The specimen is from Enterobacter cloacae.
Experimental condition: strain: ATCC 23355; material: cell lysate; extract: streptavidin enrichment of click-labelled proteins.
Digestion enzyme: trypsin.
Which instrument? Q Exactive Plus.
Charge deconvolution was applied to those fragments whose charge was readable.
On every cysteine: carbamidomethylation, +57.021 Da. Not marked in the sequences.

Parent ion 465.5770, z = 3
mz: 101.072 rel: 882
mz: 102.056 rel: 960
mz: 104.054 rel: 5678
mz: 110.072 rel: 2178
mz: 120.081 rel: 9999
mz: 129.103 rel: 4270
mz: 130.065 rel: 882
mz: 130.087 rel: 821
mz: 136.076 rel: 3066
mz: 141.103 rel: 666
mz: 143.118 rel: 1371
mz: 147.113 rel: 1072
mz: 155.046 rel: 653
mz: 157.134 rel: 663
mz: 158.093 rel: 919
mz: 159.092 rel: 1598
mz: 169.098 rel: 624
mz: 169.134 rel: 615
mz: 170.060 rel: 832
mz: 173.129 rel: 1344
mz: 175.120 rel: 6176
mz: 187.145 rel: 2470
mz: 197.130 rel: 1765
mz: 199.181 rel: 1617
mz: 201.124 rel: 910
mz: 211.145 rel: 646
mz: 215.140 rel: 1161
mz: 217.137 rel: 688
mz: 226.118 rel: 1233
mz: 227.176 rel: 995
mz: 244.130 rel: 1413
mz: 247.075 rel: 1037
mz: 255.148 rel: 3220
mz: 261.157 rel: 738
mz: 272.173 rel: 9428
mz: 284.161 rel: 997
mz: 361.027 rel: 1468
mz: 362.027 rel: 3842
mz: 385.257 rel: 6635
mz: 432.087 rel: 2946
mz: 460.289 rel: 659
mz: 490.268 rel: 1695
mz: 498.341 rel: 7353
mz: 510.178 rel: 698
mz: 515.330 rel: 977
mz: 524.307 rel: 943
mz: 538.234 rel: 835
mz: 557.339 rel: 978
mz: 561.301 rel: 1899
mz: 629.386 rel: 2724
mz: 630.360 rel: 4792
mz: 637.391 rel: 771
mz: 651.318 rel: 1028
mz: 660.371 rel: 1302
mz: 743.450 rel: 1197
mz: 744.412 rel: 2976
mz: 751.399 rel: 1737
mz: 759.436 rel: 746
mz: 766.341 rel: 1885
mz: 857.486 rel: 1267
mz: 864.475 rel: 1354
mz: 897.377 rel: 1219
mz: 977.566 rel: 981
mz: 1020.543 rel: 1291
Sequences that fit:
#1 MDKYIDMLIPR [0.99]
Modified residues: none; Molecular formula: C62H103N15O17S2; Precursor error: -0.4 ppm; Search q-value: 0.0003; Neutral mass: 1393.709 Da
Identified fragments: 104.054 = imm M, 136.076 = imm Y, 158.093 = y1-NH3, 175.120 = y1, 199.181 = internal-LI-CO, 211.145 = internal-IP, 227.176 = internal-LI, 244.130 = internal-DK, 247.075 = b2, 255.148 = y2-NH3, 272.173 = y2, 385.257 = y3, 498.341 = y4, 538.234 = b4, 629.386 = y5, 651.318 = b5, 744.412 = y6, 766.341 = b6, 857.486 = y7, 897.377 = b7, 1020.543 = y8